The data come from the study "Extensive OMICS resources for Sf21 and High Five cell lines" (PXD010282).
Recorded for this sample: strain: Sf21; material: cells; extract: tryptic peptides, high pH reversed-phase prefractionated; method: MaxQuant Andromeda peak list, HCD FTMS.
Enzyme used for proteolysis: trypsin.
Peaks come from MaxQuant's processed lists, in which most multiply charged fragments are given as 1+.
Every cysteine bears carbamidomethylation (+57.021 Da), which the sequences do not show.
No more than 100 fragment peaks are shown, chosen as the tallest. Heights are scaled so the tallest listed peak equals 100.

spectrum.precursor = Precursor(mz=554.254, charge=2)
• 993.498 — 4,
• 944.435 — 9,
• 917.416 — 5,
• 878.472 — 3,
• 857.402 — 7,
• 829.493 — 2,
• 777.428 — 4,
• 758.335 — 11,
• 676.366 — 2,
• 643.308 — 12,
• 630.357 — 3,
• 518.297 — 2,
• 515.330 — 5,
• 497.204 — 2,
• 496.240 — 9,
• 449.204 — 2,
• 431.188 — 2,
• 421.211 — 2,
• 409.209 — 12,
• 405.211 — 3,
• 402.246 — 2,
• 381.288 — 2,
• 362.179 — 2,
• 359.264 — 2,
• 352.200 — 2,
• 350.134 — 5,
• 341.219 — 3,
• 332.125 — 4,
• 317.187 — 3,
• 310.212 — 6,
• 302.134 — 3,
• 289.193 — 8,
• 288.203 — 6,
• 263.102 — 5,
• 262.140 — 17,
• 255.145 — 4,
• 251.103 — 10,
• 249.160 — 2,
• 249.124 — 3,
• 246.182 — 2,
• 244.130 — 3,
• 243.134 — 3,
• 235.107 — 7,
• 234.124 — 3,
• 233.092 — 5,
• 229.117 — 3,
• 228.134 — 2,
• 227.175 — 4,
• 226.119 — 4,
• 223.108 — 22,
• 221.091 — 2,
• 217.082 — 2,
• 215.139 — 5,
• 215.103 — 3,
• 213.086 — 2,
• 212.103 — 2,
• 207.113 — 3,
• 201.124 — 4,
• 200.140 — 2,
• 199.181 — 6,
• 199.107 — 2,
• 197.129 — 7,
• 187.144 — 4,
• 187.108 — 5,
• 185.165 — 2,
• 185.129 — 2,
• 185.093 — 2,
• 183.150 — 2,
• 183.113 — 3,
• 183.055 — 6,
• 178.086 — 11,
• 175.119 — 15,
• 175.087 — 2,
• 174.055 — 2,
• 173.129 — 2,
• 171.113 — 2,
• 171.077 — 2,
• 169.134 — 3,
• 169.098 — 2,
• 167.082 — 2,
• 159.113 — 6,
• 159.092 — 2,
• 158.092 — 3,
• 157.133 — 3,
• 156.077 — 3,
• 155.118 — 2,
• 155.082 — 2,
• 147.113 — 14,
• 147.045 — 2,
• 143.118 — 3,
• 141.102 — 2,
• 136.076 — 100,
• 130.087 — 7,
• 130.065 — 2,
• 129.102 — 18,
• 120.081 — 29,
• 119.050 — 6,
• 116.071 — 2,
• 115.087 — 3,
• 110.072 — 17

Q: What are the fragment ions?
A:
147.113	y1
262.140	y2
409.209	y3
496.240	y4
643.308	y5
758.335	y6
857.402	y7
944.435	y8
251.103	b2
129.102	y1-H2O
130.087	y1-NH3
244.130	y2-H2O
233.092	b2-H2O
223.108	a2
159.113	int SV-CO
169.098	int SV-H2O
187.108	int SV
207.113	int FS-CO
215.103	int VD
235.107	int FS
263.102	int DF
302.134	int SVD
332.125	int DFS-H2O
350.134	int DFS
449.204	int SVDF
497.204	int DFSF
120.081	Imm-F
136.076	Imm-Y

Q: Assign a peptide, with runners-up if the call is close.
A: YSVDFSFDK
Probability correct: 99%

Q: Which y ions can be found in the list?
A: y1, y2, y3, y4, y5, y6, y7 and y8.

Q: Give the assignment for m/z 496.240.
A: Identity of m/z 496.240: y4 - the last 4 residues (SFDK), charge 1+.

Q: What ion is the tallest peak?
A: m/z: 136.076 | Ion: Imm-Y | Description: the immonium ion of tyrosine